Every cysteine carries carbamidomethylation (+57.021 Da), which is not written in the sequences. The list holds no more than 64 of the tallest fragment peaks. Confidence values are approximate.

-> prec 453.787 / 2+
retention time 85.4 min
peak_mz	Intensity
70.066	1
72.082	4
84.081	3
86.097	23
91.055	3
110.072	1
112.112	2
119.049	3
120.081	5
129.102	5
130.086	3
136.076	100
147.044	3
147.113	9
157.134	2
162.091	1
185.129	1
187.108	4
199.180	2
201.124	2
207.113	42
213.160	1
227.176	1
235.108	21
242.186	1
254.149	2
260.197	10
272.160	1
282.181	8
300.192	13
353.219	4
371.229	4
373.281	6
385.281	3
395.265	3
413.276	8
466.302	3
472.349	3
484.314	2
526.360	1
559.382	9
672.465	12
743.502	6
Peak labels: 147.113 (y1 +K) | 260.197 (y2 +I) | 373.281 (y3 +L) | 472.349 (y4 +V) | 559.382 (y5 +S) | 672.465 (y6 +L) | 743.502 (y7 +A) | 235.108 (b2 +YA) | 129.102 (y1-H2O) | 130.086 (y1-NH3) | 242.186 (y2-H2O) | 207.113 (a2) | 157.134 (int(AL-CO)) | 185.129 (int(AL)) | 187.108 (int(SV)) | 199.180 (int(LI-CO)) | 201.124 (int(LS)) | 213.160 (int(VL)) | 227.176 (int(LI)) | 254.149 (int(ALS-H2O)) | 272.160 (int(ALS)) | 282.181 (int(LSV-H2O)) | 300.192 (int(LSV)) | 371.229 (int(ALSV)) | 413.276 (int(LSVL)) | 72.082 (imm V) | 84.081 (imm K-NH3) | 86.097 (imm L/I) | 136.076 (imm Y)
Hits:
1) YALSVLIK, 99%
PTMs: none
Molecular formula: C44H75N9O11
Cleavages seen: 7 of 7
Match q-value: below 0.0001
Observed mass: 905.559 Da
Order taken from the database: none

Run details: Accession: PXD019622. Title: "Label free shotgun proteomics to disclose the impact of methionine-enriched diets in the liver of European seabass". The sample was obtained from Dicentrarchus labrax. Sample details: material: liver; time: 85 days of feeding. Protein digestion was performed with trypsin. What were the spectra measured on? Q Exactive.